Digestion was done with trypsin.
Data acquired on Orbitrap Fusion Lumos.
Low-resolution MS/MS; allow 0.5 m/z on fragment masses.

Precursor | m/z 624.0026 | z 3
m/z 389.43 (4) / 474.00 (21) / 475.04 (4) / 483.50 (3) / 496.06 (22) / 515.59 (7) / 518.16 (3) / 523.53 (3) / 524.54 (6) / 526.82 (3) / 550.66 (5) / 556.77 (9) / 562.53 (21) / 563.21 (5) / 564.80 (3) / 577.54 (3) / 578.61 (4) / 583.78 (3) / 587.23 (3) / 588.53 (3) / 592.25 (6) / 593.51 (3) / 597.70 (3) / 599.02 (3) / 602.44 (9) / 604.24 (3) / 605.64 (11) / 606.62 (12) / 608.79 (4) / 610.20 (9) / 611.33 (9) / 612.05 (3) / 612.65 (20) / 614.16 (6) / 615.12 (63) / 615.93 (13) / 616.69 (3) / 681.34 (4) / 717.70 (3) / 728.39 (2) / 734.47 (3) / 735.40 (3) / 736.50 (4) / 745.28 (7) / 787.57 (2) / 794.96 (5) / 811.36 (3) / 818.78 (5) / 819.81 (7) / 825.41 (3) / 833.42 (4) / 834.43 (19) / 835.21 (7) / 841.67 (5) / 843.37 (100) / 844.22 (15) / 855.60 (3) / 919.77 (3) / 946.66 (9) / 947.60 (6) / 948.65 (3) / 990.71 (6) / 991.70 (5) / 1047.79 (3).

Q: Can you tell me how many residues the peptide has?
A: Residue count: 17.

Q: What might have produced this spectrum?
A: GKPVQGFNHSTTTLLNR, 99%

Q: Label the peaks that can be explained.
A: 843.37 = y15++ | 562.53 = y15+++ | 834.43 = y15-NH3++ or y15-H2O++

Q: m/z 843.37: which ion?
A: The peak at m/z 843.37 comes from y15++, that is, the last 15 residues (PVQGFNHSTTTLLNR), charge 2+.

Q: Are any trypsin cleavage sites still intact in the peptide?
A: None were missed.

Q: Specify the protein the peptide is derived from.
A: Glucose-6-phosphate isomerase (SELMODRAFT_104526, D8RXP9), residues 533 to 549.

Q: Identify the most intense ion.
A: m/z 843.37, ion y15++, the last 15 residues (PVQGFNHSTTTLLNR), charge 2+.